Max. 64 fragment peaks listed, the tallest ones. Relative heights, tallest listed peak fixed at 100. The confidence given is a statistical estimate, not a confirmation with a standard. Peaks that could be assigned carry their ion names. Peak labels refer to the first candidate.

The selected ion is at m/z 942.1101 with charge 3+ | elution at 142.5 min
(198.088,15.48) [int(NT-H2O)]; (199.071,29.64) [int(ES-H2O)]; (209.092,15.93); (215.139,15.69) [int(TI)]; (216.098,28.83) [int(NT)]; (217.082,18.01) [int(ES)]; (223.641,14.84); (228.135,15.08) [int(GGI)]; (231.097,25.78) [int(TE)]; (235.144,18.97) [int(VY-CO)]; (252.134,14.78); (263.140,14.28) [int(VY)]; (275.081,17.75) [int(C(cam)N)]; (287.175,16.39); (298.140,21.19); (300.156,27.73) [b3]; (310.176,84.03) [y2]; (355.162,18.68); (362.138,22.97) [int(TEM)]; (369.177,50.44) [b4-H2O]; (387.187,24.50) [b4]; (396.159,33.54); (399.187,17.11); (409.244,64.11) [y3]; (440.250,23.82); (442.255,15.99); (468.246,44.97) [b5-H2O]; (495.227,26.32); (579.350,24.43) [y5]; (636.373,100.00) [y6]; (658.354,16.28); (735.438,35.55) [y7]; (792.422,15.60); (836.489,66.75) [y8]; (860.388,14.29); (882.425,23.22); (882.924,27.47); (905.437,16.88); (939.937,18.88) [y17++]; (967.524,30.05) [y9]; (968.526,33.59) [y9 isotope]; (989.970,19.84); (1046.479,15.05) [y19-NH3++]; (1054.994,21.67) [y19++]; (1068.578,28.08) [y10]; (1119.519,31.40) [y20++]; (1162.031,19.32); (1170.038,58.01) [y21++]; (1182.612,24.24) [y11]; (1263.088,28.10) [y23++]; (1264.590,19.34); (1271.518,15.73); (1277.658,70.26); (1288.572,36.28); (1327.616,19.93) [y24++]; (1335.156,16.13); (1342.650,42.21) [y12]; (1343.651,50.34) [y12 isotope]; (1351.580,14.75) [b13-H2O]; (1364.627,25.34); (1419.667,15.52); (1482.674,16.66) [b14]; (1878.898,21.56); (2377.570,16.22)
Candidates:
- GIESVTEMVDANTIC(cam)NTMTVGGIVYK plus a sodium ion in place of a proton (+21.982 Da), site not determined (90%)
Taxon: Sparus aurata
Neutral mass: 2823.308 Da

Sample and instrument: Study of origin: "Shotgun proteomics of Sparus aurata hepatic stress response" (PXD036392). In terms of species, the sample is from Sparus aurata. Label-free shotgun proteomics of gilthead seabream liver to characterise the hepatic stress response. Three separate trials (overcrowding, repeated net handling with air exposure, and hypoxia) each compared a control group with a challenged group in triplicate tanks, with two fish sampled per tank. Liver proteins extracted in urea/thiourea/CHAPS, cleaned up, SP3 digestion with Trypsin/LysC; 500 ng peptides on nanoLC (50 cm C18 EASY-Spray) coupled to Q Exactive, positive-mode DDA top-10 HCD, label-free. Conditions of this sample: material: liver; trial: overcrowding; time: 54 days. The protease used was trypsin. Run on Q Exactive.